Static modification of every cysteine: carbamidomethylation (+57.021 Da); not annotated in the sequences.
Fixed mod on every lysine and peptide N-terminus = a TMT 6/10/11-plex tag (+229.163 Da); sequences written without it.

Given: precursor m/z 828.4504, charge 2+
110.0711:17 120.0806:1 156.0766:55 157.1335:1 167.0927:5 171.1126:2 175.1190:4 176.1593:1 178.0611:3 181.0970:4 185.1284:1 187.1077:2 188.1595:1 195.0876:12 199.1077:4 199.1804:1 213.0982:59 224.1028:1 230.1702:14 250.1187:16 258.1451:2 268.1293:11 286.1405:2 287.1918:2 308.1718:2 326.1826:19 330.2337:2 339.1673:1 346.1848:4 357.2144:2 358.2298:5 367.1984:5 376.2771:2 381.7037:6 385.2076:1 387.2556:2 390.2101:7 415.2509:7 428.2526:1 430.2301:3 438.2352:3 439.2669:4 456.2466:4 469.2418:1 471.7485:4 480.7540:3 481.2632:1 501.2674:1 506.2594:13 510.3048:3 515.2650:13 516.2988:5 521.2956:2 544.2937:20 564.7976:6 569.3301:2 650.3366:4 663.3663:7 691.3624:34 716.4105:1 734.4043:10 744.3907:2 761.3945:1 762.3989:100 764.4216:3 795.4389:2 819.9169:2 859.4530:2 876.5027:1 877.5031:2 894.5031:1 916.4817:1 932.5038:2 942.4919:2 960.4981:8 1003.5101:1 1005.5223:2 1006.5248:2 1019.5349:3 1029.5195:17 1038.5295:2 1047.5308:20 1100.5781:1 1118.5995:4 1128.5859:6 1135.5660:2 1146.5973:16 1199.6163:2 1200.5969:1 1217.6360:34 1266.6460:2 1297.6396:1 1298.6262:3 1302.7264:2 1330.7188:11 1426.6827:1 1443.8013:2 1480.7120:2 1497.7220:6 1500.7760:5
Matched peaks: 110.0711 = imm. H, 120.0806 = imm. F, 156.0766 = y1, 157.1335 = internal AI-CO, 171.1126 = internal VA, 181.0970 = internal PT-H2O, 185.1284 = internal AI, 187.1077 = internal SV, 195.0876 = y2-H2O, 199.1077 = internal PT, 213.0982 = y2, 230.1702 = whole tag, 258.1451 = internal SVA, 268.1293 = internal PTS-H2O, 286.1405 = internal PTS, 287.1918 = b1, 308.1718 = y3-H2O, 326.1826 = y3, 385.2076 = internal PTSV, 387.2556 = a2, 415.2509 = b2, 439.2669 = y4, 456.2466 = internal PTSVA, 510.3048 = y5, 516.2988 = a3, 544.2937 = b3, 569.3301 = internal PTSVAI, 663.3663 = a4, 691.3624 = b4, 734.4043 = a5, 744.3907 = b5-H2O, 762.3989 = b5, 859.4530 = b6, 894.5031 = y9, 932.5038 = a7, 942.4919 = b7-H2O, 960.4981 = b7, 1019.5349 = a8, 1029.5195 = b8-H2O, 1047.5308 = b8, 1118.5995 = a9, 1128.5859 = b9-H2O, 1146.5973 = b9, 1199.6163 = b10-H2O, 1217.6360 = b10, 1302.7264 = a11, 1330.7188 = b11, 1443.8013 = b12
Rank 1: GQEFAPTSVAIIGH (confident)
Modified residues: only the fixed ones; Monoisotopic mass: 1654.8882 Da; Mass error: -1.2 ppm; Backbone bonds with an ion: 13 of 13; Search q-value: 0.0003; Protein's organism: Mus musculus; Observed mass: 1654.886 Da; Residues the ladder does not order: none

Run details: The study covers Homo sapiens and Mus musculus. Conditions of this sample: method: TMT isobaric labelling, high pH reversed-phase fractionation, nanoLC-MS/MS DDA; fraction: fraction 10. The digestion used trypsin. Fragmentation technique: HCD.